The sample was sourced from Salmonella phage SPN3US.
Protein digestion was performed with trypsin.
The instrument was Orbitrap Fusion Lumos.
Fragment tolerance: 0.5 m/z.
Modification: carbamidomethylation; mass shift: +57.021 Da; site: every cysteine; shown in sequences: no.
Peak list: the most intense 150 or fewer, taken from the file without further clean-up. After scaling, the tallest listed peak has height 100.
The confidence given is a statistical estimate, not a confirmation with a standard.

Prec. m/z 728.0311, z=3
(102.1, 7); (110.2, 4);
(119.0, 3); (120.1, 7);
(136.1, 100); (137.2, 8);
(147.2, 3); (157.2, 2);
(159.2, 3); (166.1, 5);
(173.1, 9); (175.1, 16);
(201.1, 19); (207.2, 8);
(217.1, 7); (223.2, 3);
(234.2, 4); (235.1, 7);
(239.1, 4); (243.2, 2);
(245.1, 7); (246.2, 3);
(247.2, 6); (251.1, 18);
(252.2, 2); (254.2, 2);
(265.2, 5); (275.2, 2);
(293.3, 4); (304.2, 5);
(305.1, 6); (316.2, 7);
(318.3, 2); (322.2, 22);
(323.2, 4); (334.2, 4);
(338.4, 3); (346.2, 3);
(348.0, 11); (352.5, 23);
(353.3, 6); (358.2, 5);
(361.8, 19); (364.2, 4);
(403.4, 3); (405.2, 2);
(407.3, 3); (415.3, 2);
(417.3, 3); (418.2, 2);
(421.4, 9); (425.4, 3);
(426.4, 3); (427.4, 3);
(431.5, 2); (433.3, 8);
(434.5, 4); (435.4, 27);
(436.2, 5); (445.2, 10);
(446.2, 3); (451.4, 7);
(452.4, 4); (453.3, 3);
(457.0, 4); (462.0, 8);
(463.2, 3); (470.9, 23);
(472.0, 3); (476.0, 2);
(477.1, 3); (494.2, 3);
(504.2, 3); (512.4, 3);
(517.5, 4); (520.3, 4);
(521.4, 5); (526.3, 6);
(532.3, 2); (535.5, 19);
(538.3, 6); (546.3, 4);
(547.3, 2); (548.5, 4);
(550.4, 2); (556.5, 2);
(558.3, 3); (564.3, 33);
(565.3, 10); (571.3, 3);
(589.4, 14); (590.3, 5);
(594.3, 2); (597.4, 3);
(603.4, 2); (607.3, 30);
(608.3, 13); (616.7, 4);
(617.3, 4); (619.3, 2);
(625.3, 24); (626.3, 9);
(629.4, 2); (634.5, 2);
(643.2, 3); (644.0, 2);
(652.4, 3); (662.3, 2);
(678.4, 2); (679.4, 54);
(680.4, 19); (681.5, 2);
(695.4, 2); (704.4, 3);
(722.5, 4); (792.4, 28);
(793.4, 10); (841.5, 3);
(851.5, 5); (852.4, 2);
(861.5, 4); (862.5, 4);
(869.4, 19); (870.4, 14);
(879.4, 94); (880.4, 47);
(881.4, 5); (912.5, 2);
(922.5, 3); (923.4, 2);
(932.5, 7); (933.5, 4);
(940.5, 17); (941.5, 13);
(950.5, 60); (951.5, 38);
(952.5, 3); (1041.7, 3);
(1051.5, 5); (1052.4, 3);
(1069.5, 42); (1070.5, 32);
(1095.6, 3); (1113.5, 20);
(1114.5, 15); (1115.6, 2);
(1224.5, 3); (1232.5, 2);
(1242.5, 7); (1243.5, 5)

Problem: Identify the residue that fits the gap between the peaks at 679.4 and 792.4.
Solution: Between the peaks lies a gap of 113.0, matching leucine or isoleucine (L/I), for which the residue mass is 113.1.

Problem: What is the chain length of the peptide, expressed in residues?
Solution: A total of 19 residues.

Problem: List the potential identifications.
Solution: IHTVSSPFAEYASLDELFR - firm, 99%

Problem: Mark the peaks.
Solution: 120.1 immonium F, 136.1 immonium Y, 175.1 y1, 223.2 a2, 251.1 b2, 322.2 y2, 334.2 b3-H2O, 361.8 b7(2+), 433.3 b4-H2O, 435.4 y3 or b8(2+), 462.0 b9-H2O(2+), 470.9 b9(2+), 520.3 b5-H2O, 535.5 b10(2+), 538.3 b5, 546.3 y4-H2O, 564.3 y4, 565.3 y4 M+1, 607.3 b6-H2O, 608.3 b6-H2O M+1, 625.3 b6, 626.3 b6 M+1, 679.4 y5, 680.4 y5 M+1, 704.4 b7-H2O, 792.4 y6, 793.4 y6 M+1, 851.5 b8-H2O, 852.4 b8-H2O M+1, 861.5 y7-H2O, 869.4 b8, 870.4 b8 M+1, 879.4 y7, 880.4 y7 M+1, 932.5 y8-H2O, 940.5 b9, 941.5 b9 M+1, 950.5 y8, 951.5 y8 M+1, 1069.5 b10, 1070.5 b10 M+1, 1113.5 y9, 1114.5 y9 M+1, 1232.5 b11, 1242.5 y10, 1243.5 y10 M+1

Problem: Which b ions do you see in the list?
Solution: b2, b5, b6, b7, b8, b9, b10 and b11.

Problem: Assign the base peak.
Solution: Ion: immonium Y. m/z: 136.1. Corresponds to the immonium ion of tyrosine.

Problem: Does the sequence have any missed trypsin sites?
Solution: Zero.